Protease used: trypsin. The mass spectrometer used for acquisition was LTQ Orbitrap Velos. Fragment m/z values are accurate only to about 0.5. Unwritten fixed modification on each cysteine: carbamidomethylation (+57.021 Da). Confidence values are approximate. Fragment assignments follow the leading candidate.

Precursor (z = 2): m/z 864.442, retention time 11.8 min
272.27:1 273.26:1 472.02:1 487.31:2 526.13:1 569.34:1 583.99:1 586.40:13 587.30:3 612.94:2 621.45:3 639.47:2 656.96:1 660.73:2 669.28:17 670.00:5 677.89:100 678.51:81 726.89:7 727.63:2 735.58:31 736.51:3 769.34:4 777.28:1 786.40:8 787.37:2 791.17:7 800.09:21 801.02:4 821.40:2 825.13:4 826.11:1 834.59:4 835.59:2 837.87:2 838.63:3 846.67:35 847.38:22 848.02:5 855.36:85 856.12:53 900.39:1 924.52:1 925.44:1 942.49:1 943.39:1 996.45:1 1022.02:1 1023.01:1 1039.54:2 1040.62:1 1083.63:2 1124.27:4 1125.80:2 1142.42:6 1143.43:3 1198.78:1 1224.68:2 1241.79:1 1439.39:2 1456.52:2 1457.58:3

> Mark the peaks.
586.40	y5
677.89	y12²⁺
735.58	y13²⁺ +D
800.09	y14²⁺ +E
1142.42	b10
1456.52	b13 +VSQ
669.28	y12-H2O²⁺ or y12-NH3²⁺
855.36	prec-H2O²⁺
587.30	y5 M+1
1143.43	b10 M+1

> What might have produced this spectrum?
1. EEDIGKNRAEVSQPR (almost certain, 99%)

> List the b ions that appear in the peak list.
b10 and b13.

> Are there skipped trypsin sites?
Count: 2. Location: after K6 and R8.

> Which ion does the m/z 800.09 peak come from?
The ion at m/z 800.09 is y14²⁺, corresponding to the last 14 residues (EDIGKNRAEVSQPR), charge 2+.

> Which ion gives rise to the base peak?
mz=677.89; ion=y12²⁺; description=the last 12 residues (IGKNRAEVSQPR), charge 2+